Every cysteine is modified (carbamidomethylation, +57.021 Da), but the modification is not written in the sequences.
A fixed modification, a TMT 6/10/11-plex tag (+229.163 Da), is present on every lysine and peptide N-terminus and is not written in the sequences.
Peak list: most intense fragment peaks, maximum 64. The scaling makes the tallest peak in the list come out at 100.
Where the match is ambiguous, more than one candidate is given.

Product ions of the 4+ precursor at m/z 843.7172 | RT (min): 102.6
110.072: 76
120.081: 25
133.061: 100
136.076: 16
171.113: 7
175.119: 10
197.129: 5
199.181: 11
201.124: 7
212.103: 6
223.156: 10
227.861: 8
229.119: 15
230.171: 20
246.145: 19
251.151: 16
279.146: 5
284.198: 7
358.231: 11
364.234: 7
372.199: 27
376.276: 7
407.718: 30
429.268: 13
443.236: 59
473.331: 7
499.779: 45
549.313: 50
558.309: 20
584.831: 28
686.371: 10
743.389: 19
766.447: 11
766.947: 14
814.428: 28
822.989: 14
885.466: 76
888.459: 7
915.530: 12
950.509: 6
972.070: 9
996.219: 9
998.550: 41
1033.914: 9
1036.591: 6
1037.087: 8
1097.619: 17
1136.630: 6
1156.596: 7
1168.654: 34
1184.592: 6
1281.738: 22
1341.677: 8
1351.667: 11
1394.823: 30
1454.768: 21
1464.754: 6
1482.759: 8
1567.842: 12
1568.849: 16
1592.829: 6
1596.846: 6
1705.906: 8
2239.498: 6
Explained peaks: 110.072 = imm. H, 133.061 = y1, 171.113 = int VA, 201.124 = int SL, 223.156 = int LH-CO, 229.119 = y2-NH3, 230.171 = whole tag, 246.145 = y2, 251.151 = int LH, 284.198 = int ALV, 358.231 = b1, 364.234 = int LLH, 429.268 = b2, 558.309 = b3, 686.371 = b4, 743.389 = b5, 766.447 = b13^2+, 766.947 = b13^2+ 13C, 814.428 = b6, 822.989 = b14^2+, 885.466 = b7, 888.459 = y8, 915.530 = b16^2+, 972.070 = b17^2+, 998.550 = b8, 1036.591 = b18^2+, 1037.087 = b18^2+ 13C, 1097.619 = b9, 1136.630 = b20^2+, 1168.654 = b10, 1281.738 = b11, 1394.823 = b12
First choice: QAEQGAALVALLHLGQLEAEVLRDNGSLLN (confident, 99%)
Modified residues: only the fixed ones
Calculated monoisotopic mass: 3370.8412 Da
Matched intensity: 59%
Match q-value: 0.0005
Source protein: Dihydrouridine synthase 2, isoform A (Dus2, Q9VY45)
Residues: 444-473
Species: Drosophila melanogaster
Precursor neutral mass: 3370.840 Da

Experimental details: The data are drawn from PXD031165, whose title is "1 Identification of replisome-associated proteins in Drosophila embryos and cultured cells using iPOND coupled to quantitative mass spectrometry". Source species: Drosophila melanogaster. Recorded for this sample: extract: iPOND streptavidin pull-down of EdU-labelled nascent chromatin; multiplexed conditions: EdU pulse and thymidine chase replicates. Protein cleavage by trypsin. Fragmentation used: HCD.